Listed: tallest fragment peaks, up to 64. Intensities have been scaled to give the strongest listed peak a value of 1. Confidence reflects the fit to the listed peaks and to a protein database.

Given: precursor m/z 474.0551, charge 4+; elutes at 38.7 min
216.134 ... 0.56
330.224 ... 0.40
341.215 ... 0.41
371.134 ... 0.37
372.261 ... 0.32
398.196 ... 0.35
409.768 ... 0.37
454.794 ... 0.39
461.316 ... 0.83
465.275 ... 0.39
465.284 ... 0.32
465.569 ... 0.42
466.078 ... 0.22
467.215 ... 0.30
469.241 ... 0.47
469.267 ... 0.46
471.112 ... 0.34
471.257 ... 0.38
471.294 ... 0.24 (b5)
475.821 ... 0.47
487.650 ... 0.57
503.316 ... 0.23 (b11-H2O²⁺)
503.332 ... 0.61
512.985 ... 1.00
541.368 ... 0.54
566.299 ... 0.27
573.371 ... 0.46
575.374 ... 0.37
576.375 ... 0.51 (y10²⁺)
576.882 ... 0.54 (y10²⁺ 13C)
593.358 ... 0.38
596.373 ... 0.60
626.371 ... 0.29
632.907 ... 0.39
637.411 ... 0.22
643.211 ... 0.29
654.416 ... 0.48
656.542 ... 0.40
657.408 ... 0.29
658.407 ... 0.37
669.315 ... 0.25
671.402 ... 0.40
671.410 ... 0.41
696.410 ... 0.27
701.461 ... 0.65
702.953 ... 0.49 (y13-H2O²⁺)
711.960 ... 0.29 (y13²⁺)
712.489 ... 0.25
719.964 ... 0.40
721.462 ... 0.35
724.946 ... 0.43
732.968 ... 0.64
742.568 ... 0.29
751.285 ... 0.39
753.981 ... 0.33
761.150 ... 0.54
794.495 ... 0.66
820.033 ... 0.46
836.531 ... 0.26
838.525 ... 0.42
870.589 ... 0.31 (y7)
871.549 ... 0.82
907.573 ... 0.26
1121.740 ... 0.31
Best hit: AAISKTAVAPIERVKLLL - uncertain
Precursor neutral mass: 1892.191 Da

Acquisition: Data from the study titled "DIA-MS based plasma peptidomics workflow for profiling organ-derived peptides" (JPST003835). Origin (species): Mus musculus. Digestion protocol: none (no protease). Spectra were acquired on timsTOF HT.